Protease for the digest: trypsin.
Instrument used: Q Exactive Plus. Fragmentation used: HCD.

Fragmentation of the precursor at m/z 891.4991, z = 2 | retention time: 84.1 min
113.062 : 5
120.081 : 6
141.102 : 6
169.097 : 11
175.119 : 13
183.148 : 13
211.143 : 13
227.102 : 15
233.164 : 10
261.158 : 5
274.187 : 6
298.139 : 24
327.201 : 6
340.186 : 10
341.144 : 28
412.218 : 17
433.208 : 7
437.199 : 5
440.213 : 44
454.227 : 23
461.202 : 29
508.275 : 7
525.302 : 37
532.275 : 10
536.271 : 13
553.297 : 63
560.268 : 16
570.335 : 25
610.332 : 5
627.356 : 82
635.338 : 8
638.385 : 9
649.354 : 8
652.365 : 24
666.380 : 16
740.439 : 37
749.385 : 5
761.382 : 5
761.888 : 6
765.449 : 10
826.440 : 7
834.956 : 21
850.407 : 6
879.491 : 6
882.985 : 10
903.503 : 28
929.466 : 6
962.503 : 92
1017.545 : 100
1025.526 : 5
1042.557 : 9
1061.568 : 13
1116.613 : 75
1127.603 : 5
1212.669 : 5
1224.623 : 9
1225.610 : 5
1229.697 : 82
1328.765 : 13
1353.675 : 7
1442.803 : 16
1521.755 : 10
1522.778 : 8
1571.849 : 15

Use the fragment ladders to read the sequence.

The precursor is at m/z 891.4991, its charge is 2+, and its neutral mass is 1780.984 Da.

y ladder (C-terminus first), start = water + proton (19.018):
y1 175.119: +156.101 = R
y2 274.187: +99.068 = V
y 570.335: +296.148 = a gap, left open
y 627.356: +57.021 = G
y 740.439: +113.083 = L/I
y 903.503: +163.064 = Y
y 1017.545: +114.042 = N
y 1116.613: +99.068 = V
y 1229.697: +113.084 = L/I
y 1328.765: +99.068 = V
y 1442.803: +114.038 = N
y 1571.849: +129.046 = E
From: last y ion; to: whole peptide (MH+); difference: 210.14 = a gap that may be L/I + P (this step gives no order)

Take a proton (1.007) as the start and read the b series from the N-terminus:
b2 211.143: +210.136 = a gap that may be L/I + P (this step gives no order)
b3 340.186: +129.043 = E
b4 454.227: +114.041 = N
b5 553.297: +99.070 = V
b6 666.380: +113.083 = L/I
b7 765.449: +99.069 = V
b8 879.491: +114.042 = N
b9 1042.557: +163.066 = Y
b11 1212.669: +170.112 = a gap that may be A + V, or G + L/I (this step gives no order)

Putting the steps together: <210.136>ENVLVNYLG<296.148>VR. This is not a full sequence. L is written for L/I.

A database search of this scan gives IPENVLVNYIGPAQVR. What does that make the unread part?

210.136: IP, 210.137 by calculation
296.148: PAQ, 296.148 by calculation
Peptide mass: 1780.984 Da (calculated).

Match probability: 99%
Ions assigned: 1017.545 y9; 1229.697 y11; 627.356 y6; 1116.613 y10; 553.297 b5; 440.213 int. PENV; 525.302 a5; 740.439 y7; 903.503 y8; 341.144 int. PEN; 570.335 y5; 652.365 int. PENVLV; 454.227 b4; 834.956 y15(2+); 1442.803 y13; 666.380 b6; 1571.849 y14; 227.102 int. PE; 1328.765 y12; 536.271 b5-17; 211.143 b2; 175.119 y1; 183.148 a2; 169.097 int. PA; 882.985 parent-17(2+); 340.186 b3; 765.449 b7; 638.385 a6; 1042.557 b9; 649.354 b6-17; 826.440 y15-17(2+); 274.187 y2; 879.491 b8; 327.201 int. NVL; 141.102 int. PA-28; 1212.669 b11; 1025.526 b9-17; 437.199 b4-17; 610.332 y6-17